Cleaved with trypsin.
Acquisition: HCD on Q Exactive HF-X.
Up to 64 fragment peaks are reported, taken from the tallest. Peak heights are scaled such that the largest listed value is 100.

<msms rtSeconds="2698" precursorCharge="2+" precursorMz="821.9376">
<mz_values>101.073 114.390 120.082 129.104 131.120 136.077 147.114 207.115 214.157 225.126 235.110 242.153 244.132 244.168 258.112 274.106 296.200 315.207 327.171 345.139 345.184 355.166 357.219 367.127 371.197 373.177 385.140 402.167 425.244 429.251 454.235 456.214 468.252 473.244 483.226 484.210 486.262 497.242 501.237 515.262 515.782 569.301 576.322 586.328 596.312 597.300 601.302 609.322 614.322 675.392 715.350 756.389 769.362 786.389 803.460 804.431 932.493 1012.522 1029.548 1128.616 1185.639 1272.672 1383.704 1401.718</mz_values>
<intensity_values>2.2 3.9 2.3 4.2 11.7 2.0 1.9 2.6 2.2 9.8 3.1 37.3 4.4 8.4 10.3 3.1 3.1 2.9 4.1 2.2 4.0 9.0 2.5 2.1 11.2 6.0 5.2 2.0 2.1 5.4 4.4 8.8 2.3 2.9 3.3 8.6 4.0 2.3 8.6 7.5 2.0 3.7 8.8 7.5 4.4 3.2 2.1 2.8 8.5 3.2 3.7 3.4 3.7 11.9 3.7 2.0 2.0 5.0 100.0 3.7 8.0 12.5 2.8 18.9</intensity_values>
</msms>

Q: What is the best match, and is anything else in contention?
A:
1. IQESGVPEQVFNAPK (prob. 0.99)

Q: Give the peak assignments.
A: [(1029.548, "y9"), (242.153, "b2"), (1401.718, "y13"), (1272.672, "y12"), (371.197, "b3"), (258.112, "int QE"), (225.126, "b2-NH3"), (355.166, "int PEQ"), (576.322, "y5"), (614.322, "b6"), (244.168, "y2"), (1185.639, "y11"), (586.328, "a6"), (373.177, "int ESGV"), (429.251, "y4"), (1012.522, "y9-NH3"), (454.235, "int VPEQ"), (596.312, "b6-H2O"), (244.132, "int SGV"), (129.104, "y1-H2O"), (715.350, "int PEQVFN"), (1128.616, "y10"), (756.389, "y14-H2O++"), (675.392, "y6"), (597.300, "b6-NH3"), (274.106, "int ESG"), (315.207, "y3"), (1383.704, "y13-H2O"), (497.242, "b5-H2O"), (120.082, "immonium F"), (101.073, "immonium Q"), (214.157, "a2"), (601.302, "int PEQVF"), (402.167, "int QESG"), (932.493, "y8"), (147.114, "y1")]

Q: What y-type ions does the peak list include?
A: y1, y2, y3, y4, y5, y6, y8, y9, y10, y11, y12 and y13.

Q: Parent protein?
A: Amino acid ABC transporter ATP-binding protein (KII88_01915, A0AB35FY04, Leuconostoc gelidum), residues 222 to 236.